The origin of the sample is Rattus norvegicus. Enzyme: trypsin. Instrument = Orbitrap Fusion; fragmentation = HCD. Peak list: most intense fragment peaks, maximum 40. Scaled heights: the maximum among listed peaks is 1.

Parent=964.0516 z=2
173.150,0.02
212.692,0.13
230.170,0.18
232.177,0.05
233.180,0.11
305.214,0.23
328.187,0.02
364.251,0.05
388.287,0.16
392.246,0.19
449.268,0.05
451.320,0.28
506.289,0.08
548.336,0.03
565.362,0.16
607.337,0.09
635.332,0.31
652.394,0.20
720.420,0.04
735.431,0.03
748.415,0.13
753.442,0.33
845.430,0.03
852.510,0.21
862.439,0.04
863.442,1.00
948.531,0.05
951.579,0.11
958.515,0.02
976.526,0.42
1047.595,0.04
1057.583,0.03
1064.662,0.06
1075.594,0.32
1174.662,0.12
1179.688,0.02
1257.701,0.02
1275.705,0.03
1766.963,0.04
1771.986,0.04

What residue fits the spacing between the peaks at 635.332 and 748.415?
The difference is 113.083, which corresponds to leucine or isoleucine (L/I), residue mass 113.084.

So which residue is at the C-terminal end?
The residue is lysine (K).

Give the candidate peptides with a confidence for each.
[TMTpro]-SGGELDIVVTSNK[TMTpro]
Probability correct: 99%

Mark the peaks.
tag ion at 305.214, DIV internal at 328.187, a1 at 364.251, b1 at 392.246, b2 at 449.268, y1 at 451.320, b3 at 506.289, y2-17 at 548.336, y2 at 565.362, a4 at 607.337, b4 at 635.332, y3 at 652.394, a5 at 720.420, y4-18 at 735.431, b5 at 748.415, y4 at 753.442, b6-18 at 845.430, y5 at 852.510, b6 at 863.442, a7 at 948.531, y6 at 951.579, b7-18 at 958.515, b7 at 976.526, a8 at 1047.595, b8-18 at 1057.583, y7 at 1064.662, b8 at 1075.594, b9 at 1174.662, y8 at 1179.688, b10-18 at 1257.701, b10 at 1275.705

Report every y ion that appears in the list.
y1, y2, y3, y4, y5, y6, y7 and y8.